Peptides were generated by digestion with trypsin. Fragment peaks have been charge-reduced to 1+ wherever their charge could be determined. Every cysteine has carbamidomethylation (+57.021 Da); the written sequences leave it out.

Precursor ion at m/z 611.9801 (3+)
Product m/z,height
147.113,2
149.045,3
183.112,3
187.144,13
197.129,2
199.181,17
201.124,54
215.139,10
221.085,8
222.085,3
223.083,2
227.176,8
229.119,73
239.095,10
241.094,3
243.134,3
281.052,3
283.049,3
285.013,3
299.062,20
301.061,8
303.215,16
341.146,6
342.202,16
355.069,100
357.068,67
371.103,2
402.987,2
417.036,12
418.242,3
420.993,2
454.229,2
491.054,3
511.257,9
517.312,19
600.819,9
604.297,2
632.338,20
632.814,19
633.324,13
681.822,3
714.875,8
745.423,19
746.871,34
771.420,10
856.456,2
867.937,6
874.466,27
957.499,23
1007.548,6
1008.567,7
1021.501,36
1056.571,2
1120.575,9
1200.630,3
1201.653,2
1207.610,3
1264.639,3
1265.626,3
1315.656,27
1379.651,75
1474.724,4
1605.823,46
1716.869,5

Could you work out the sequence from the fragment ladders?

Charge 3+ and m/z 611.9801 put the neutral mass of the precursor at 1832.918 Da.

y series, read from the C-terminus, beginning at water plus a proton (19.018):
y1 147.113: +128.095 = K
y2 303.215: +156.102 = R
y3 418.242: +115.027 = D
y4 517.312: +99.070 = V
y5 632.338: +115.026 = D
y6 745.423: +113.085 = L/I
y7 874.466: +129.043 = E
y8 1021.501: +147.035 = M(+15.99)
y9 1120.575: +99.074 = V
y10 1207.610: +87.035 = S
y12 1379.651: +172.041 = a gap consistent with D + G
y14 1605.823: +226.172 = possibly L/I + L/I
Gap from the last y ion to MH+: 228.10 = a gap consistent with D + L/I, or E + V, or M + P, or N + N

b series, N-terminal residue first, counted from a proton (1.007):
b2 229.119: +228.112 = a gap consistent with D + L/I, or E + V, or M + P
b3 342.202: +113.083 = L/I

The complement of y 1379.651 lies 113.08 from b 342.202: L/I

From these steps alone: {228.112}LL{172.041}SVM(ox)ELDVDRK. Any L could be I.

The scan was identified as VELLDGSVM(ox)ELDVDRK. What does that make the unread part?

228.112 = VE (calculated 228.111)
172.041 = DG (calculated 172.048)
Its calculated mass is 1832.919 Da, and the precursor gives 1832.918.

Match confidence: near certain
Peak annotations: 147.113 is y1 +K; 303.215 is y2 +R; 418.242 is y3 +D; 517.312 is y4 +V; 632.338 is y5 +D; 745.423 is y6 +L; 874.466 is y7 +E; 1021.501 is y8 +M(ox); 511.257 is y8^2+; 1120.575 is y9 +V; 1207.610 is y10 +S; 632.814 is y11^2+ +G; 1379.651 is y12 +D; 746.871 is y13^2+ +L; 1605.823 is y14 +L; 867.937 is y15^2+ +E; 229.119 is b2 +VE; 342.202 is b3 +L; 856.456 is y7-H2O; 957.499 is y8-CH4SO; 1056.571 is y9-CH4SO; 1200.630 is y11-CH4SO; 600.819 is y11-CH4SO^2+; 1315.656 is y12-CH4SO; 681.822 is y12-NH3^2+; 1474.724 is y13-H2O; 714.875 is y13-CH4SO^2+; 201.124 is a2; 199.181 is internal LL-CO; 215.139 is internal EL-CO; 227.176 is internal LL; 243.134 is internal EL